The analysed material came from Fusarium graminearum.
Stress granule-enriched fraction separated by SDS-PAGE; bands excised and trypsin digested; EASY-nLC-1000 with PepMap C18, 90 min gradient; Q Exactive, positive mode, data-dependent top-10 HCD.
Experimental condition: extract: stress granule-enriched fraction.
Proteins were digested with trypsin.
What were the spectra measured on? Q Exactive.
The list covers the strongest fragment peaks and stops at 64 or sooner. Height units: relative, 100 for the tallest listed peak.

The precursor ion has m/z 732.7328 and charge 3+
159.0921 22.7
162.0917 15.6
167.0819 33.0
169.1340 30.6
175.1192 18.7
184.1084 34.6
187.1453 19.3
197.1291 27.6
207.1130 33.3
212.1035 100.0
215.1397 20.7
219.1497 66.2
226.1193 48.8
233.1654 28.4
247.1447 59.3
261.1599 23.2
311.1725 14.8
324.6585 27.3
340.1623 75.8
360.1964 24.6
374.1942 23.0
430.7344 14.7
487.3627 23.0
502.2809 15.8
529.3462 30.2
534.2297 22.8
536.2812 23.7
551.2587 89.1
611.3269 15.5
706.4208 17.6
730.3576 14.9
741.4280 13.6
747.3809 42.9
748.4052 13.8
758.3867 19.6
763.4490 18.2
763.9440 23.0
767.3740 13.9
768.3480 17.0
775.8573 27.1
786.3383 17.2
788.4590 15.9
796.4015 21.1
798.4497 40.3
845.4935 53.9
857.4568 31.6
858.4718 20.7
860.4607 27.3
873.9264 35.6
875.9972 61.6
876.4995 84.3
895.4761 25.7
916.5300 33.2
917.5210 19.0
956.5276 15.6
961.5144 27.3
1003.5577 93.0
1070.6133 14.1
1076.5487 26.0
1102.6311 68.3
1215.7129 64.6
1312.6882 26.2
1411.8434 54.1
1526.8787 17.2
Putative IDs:
  FSPNPQNPVIVSAGWDKLVK, probability 0.99
Modified residues: none | Calculated mass: 2195.1739 Da | Intensity explained: 43% | Cleavages seen: 10 of 19 | Neutral mass: 2195.177 Da | Order not fixed by the main ion series: F1-N4, P5-Q6, P8-V9, W15-D16, K17-K20
Annotation: 159.09 = imm(W), 207.11 = a2, 311.17 = internal-NPV, 340.16 = internal-NPQ, 487.36 = y4, 502.28 = y9++, 536.28 = internal-PQNPV, 551.26 = internal-PNPQN, 706.42 = y13++, 763.45 = y14++, 763.94 = y14++ iso1, 788.46 = y6, 845.49 = y7, 876.00 = y16++, 876.50 = y16++ iso1, 916.53 = y8, 1003.56 = y9, 1076.55 = b10-H2O, 1102.63 = y10, 1215.71 = y11, 1411.84 = y13